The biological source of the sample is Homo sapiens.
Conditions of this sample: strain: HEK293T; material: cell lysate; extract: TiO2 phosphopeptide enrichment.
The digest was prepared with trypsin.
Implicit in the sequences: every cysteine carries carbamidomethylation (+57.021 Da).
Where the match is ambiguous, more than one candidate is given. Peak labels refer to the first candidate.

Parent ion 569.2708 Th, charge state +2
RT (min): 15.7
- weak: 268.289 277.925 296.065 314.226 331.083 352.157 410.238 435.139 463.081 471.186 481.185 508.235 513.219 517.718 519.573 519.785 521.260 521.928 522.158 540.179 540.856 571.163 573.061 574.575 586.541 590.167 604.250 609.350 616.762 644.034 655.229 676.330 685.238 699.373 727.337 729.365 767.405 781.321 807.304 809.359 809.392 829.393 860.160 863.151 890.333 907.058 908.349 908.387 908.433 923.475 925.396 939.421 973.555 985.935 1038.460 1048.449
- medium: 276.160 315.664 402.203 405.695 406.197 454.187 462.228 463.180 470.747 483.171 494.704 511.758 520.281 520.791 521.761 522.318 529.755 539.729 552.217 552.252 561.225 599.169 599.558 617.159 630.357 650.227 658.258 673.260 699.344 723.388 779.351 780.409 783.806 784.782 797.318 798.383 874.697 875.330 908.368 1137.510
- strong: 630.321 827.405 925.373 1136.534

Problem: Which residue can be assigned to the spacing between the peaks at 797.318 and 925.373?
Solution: A difference of 128.055 is observed; it matches glutamine (Q), residue mass 128.059.

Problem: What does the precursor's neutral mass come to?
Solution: 1136.527 Da, from (m/z − 1.00728) × 2.

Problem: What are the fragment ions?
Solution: 315.664 y6 2+, 410.238 b4-H3PO4, 454.187 y8-H2O 2+, 462.228 y4, 470.747 y9-H3PO4 2+, 520.281 parent-H3PO4 2+, 630.321 y6, 699.344 y7-H3PO4, 797.318 y7, 827.405 y8-H3PO4, 908.349 y8-NH3, 925.373 y8, 1038.460 y9

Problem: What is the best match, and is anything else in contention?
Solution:
* VIQS[Phospho]PAADTR, confident